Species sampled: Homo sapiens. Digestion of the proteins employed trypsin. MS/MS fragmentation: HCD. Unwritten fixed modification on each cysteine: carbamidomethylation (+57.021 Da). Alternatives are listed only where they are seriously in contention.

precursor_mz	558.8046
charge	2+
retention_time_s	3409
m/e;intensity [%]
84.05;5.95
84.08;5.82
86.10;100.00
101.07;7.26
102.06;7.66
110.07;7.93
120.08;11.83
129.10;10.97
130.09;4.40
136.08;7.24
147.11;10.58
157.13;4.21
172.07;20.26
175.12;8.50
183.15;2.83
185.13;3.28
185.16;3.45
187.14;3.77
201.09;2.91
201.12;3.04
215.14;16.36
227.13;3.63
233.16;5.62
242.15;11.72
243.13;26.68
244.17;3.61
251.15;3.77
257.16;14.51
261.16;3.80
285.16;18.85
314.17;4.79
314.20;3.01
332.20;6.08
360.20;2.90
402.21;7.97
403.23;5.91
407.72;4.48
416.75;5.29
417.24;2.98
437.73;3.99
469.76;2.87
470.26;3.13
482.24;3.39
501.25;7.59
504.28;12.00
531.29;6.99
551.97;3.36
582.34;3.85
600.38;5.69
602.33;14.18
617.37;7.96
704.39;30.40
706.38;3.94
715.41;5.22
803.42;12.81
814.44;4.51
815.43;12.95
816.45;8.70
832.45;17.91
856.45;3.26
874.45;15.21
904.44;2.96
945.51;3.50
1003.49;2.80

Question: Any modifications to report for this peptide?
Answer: Yes. The peptide carries the following: carbamylation on the N-terminus.

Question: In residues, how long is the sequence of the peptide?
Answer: Residue count: 11.

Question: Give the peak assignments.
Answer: 86.10: L/I immonium, 704.39: y7, 172.07: b2, 285.16: b3, 832.45: y8, 215.14: int(IT), 257.16: a3, 815.43: y8-NH3, 504.28: y5, 242.15: int(LQ), 129.10: y1-H2O, 147.11: y1, 617.37: y6, 101.07: Q immonium, 332.20: y3, 84.05: Q-NH3 immonium, 403.23: y4, 84.08: K-NH3 immonium, 814.44: y8-H2O, 407.72: y8-H2O 2+, 130.09: y1-NH3, 157.13: int(AL-CO), 187.14: int(IT-CO), 482.24: b5-H2O, 185.13: int(AL), 201.12: int(SI)

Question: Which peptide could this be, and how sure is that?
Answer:
1. [+43.0058]-GALQSITAGQK (99%)

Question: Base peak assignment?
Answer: Ion: L/I immonium. m/z: 86.10. Corresponds to the immonium ion of leucine or isoleucine.